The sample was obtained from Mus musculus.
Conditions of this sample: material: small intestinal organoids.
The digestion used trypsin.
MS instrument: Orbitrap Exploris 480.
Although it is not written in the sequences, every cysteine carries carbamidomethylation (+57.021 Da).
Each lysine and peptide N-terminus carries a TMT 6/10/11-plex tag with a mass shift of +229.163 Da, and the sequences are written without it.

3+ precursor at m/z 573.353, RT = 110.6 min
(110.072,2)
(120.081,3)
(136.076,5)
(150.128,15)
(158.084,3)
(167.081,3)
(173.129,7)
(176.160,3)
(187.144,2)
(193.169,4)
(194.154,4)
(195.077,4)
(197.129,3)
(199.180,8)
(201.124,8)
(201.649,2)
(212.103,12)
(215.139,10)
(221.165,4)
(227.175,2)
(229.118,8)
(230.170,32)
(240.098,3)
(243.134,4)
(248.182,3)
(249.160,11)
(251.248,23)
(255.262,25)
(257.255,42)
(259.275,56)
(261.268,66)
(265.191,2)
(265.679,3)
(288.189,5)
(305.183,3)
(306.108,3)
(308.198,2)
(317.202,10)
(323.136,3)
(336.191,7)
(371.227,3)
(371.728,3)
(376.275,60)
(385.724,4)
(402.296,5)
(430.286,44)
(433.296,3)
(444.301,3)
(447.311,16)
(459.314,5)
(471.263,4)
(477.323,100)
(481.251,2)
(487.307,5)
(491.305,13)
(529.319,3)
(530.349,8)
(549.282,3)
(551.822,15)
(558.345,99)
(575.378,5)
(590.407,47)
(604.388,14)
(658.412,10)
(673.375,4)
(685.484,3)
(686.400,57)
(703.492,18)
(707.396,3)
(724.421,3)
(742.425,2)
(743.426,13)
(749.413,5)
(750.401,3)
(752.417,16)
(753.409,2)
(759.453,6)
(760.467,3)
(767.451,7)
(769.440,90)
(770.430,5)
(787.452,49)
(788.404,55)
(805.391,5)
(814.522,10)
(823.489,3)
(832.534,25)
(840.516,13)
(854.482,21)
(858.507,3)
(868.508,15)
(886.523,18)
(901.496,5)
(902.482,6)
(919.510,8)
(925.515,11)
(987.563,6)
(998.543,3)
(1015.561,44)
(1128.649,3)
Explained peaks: 173.129 is int. TV-28 | 187.144 is int. LT-28 | 197.129 is int. LT-18 | 199.180 is int. LL-28 | 201.124 is int. TV | 215.139 is int. LT | 227.175 is int. LL | 229.118 is int. VE | 230.170 is cleaved tag | 243.134 is int. EL | 317.202 is b1 | 376.275 is y1 | 430.286 is b2 | 459.314 is y2-18 | 477.323 is y2 | 530.349 is a3 | 558.345 is b3 | 590.407 is y3 | 658.412 is a4 | 685.484 is y4-18 | 686.400 is b4 | 703.492 is y4 | 759.453 is a5 | 769.440 is b5-18 | 770.430 is b5-17 | 787.452 is b5 | 814.522 is y5-18 | 832.534 is y5 | 868.508 is b6-18 | 886.523 is b6 | 987.563 is a7 | 998.543 is b7-17 | 1015.561 is b7 | 1128.649 is b8
Candidates, best first:
  SLQQTVELLTK (0.99)
PTMs: only the fixed ones | Theoretical neutral mass: 1717.0391 Da | Neutral mass: 1717.037 Da